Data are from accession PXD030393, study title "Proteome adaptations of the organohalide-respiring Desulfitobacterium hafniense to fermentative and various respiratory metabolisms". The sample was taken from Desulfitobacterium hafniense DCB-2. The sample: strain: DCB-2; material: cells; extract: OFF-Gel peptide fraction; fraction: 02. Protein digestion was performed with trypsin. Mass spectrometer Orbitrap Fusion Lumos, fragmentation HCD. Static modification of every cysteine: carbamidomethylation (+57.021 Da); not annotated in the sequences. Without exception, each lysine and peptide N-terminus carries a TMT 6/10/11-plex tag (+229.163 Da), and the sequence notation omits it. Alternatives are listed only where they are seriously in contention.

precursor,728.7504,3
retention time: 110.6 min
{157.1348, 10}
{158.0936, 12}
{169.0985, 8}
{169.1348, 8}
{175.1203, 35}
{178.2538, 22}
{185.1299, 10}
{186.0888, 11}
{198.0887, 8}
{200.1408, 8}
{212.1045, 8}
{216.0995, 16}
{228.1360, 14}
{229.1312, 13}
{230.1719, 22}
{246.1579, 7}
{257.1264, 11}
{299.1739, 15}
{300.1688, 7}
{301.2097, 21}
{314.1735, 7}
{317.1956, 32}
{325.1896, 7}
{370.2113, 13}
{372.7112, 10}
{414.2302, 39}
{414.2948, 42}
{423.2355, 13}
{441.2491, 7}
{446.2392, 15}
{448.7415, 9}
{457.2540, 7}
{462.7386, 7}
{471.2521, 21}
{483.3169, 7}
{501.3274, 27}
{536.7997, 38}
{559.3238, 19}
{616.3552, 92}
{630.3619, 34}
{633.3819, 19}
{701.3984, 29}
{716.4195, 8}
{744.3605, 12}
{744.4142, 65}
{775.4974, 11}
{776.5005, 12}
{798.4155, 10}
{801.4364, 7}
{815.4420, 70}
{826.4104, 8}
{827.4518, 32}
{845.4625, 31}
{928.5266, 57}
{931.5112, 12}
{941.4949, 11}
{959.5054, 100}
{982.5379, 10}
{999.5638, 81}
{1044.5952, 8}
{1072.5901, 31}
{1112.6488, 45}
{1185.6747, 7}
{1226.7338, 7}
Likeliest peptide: AISDQTNLLALNAAIEAAR
Confidence in the match: almost certain
Lower-ranked matches: nothing close
Mods: only the fixed ones; Elemental formula: C91[13C]4H163N26[15N]O31; Monoisotopic mass: 2183.2113 Da; From protein: Methyl-accepting chemotaxis sensory transducer (Dhaf_4362, B8FVG5); Residues: 269-287; Order not shown by the fragments: none
Fragment ions: 157.1348 internal LA-CO | 158.0936 y1-NH3 | 175.1203 y1 | 185.1299 internal LA | 186.0888 internal NA | 198.0887 internal TN-H2O | 200.1408 internal NL-CO | 216.0995 internal TN | 228.1360 internal NL | 229.1312 y2-NH3 | 230.1719 whole tag | 246.1579 y2 | 257.1264 internal NAA | 299.1739 internal ALN | 300.1688 y3-NH3 | 301.2097 b1 | 314.1735 internal AIE | 317.1956 y3 | 370.2113 internal ALNA | 414.2948 b2 | 446.2392 y4 | 483.3169 b3-H2O | 501.3274 b3 | 559.3238 y5 | 616.3552 b4 | 630.3619 y6 | 701.3984 y7 | 716.4195 a5 | 744.4142 b5 | 798.4155 y8-NH3 | 815.4420 y8 | 827.4518 b6-H2O | 845.4625 b6 | 928.5266 y9 | 931.5112 a7 | 941.4949 b7-H2O | 959.5054 b7 | 982.5379 y10-NH3 | 999.5638 y10 | 1044.5952 a8 | 1072.5901 b8 | 1112.6488 y11 | 1185.6747 b9